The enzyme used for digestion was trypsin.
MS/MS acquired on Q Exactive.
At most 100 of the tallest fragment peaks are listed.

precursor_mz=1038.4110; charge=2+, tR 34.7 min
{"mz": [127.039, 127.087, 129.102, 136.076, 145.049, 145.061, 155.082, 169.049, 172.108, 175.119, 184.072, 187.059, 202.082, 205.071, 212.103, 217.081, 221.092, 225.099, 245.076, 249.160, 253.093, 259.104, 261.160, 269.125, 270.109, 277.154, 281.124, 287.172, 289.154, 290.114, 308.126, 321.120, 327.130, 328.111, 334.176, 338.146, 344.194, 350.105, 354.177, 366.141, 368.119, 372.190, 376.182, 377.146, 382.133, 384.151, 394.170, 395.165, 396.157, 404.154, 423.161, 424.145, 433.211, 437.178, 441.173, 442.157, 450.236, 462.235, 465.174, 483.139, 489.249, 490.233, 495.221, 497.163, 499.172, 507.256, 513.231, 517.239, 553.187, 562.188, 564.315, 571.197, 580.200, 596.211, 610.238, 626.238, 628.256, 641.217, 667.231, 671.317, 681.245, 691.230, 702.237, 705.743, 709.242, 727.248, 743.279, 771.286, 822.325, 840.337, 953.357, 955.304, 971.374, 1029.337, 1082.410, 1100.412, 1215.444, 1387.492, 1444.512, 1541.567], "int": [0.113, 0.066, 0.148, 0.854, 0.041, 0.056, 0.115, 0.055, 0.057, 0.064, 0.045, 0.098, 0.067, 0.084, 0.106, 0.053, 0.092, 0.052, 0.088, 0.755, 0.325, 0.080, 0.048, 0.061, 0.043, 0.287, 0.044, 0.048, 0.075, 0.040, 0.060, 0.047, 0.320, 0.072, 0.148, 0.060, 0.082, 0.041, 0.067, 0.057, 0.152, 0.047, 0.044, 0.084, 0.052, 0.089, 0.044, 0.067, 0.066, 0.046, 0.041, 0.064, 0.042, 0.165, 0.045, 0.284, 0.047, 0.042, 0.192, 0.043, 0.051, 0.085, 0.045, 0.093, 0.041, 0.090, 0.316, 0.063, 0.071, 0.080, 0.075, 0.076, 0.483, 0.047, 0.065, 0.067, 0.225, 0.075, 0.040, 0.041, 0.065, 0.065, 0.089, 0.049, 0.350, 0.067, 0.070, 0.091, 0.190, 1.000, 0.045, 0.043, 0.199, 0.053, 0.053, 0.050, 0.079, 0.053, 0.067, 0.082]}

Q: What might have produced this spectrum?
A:
- LYGSGGPGGDDEMPDDHDEL - 99%

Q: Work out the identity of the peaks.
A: 127.087 -> int GP-CO; 136.076 -> imm. Y; 145.061 -> int GS; 155.082 -> int GP; 184.072 -> int GSG-H2O; 202.082 -> int GSG; 212.103 -> int GGP; 217.081 -> int DE-CO; 221.092 -> int YG; 225.099 -> int DH-CO; 245.076 -> int DE; 249.160 -> a2+; 253.093 -> int DH; 259.104 -> int GSGG; 269.125 -> int GGPG; 277.154 -> b2+; 290.114 -> int YGS-H2O; 308.126 -> int YGS; 327.130 -> int PGGD; 328.111 -> int PDD; 334.176 -> b3+; 368.119 -> int DDH; 382.133 -> int HDE; 442.157 -> int PGGDD; 465.174 -> int PDDH; 495.221 -> y4-H2O+; 497.163 -> int DHDE; 513.231 -> y4+; 517.239 -> b6-H2O+; 571.197 -> int PGGDDE; 580.200 -> int PDDHD; 628.256 -> y5+; 671.317 -> b8-H2O+; 709.242 -> int PDDHDE; 743.279 -> y6+; 771.286 -> y14++; 822.325 -> y7-H2O+; 840.337 -> y7+; 953.357 -> y8-H2O+; 971.374 -> y8+; 1082.410 -> y9-H2O+; 1100.412 -> y9+; 1215.444 -> y10+; 1387.492 -> y12+; 1444.512 -> y13+; 1541.567 -> y14+

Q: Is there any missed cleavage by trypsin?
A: No missed sites.